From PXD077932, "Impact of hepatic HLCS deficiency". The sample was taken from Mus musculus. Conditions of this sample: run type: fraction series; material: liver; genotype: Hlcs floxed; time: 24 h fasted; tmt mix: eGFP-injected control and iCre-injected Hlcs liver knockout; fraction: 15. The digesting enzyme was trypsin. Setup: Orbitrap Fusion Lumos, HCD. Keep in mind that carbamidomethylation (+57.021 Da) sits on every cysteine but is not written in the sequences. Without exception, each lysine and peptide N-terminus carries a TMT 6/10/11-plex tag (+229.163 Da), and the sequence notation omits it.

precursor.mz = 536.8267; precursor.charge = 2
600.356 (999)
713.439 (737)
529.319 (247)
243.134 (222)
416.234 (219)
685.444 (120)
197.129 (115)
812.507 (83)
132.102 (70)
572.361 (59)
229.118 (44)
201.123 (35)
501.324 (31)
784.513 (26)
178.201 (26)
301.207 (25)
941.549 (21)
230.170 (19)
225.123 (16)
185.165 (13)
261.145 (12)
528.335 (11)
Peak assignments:
y1: 132.10
internal-DI-28: 201.12
internal-DI: 229.12
tag ion: 230.17
y2-18: 243.13
y2: 261.15
b1: 301.21
b2: 416.23
a3: 501.32
b3: 529.32
a4: 572.36
b4: 600.36
a5: 685.44
b5: 713.44
a6: 784.51
b6: 812.51
b7: 941.55
Sequence: ADIALVEL
Confidence in the match: almost certain, 99%
Modified residues: only the fixed ones
Chemical formula: C46[13C]4H86N9[15N]O15
Monoisotopic mass: 1071.6379 Da
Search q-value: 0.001
Taxon: Mus musculus
Observed mass: 1071.639 Da
Order not shown by the fragments: none